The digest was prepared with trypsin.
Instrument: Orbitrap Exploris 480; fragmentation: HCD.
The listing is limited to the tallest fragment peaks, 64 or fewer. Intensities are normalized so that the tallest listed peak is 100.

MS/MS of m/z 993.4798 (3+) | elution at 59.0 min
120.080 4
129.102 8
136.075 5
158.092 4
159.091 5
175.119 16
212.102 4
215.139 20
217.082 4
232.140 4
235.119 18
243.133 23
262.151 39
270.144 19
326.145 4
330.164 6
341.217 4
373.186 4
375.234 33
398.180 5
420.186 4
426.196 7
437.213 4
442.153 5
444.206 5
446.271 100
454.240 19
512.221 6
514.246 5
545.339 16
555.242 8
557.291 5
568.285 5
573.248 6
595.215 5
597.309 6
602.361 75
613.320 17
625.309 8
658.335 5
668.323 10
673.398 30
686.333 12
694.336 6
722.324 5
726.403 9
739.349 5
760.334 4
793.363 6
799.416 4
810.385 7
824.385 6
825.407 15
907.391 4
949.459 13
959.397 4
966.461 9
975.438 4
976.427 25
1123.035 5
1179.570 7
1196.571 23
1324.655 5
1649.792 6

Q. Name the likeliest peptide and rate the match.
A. IESEGGLIETWNPNNKPFQC[Trioxidation]AGVALSR [90%]

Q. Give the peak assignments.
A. 446.271 is y4 | 602.361 is y6 | 262.151 is y2 | 375.234 is y3 | 673.398 is y7 | 1196.571 is y11 | 243.133 is b2 | 215.139 is a2 | 454.240 is internal-PNNK | 175.119 is y1 | 545.339 is y5 | 825.407 is y15(2+) | 686.333 is b7 | 668.323 is b7-H2O | 966.461 is y17-H2O(2+) | 555.242 is b6-H2O | 824.385 is y8 | 573.248 is b6 | 330.164 is b3 | 512.221 is internal-WNPN | 1649.792 is y15 | 595.215 is internal-PFQC[Trioxidation]A | 159.091 is imm. W | 1324.655 is y12 | 398.180 is internal-WNP | 658.335 is a7 | 158.092 is y1-NH3 | 799.416 is b8 | 341.217 is internal-GGLI | 326.145 is internal-NPN | 217.082 is internal-ES | 212.102 is internal-NP | 120.080 is imm. F | 373.186 is internal-PFQ

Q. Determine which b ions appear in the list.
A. b2, b3, b6, b7 and b8.

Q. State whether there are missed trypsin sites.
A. The peptide contains none.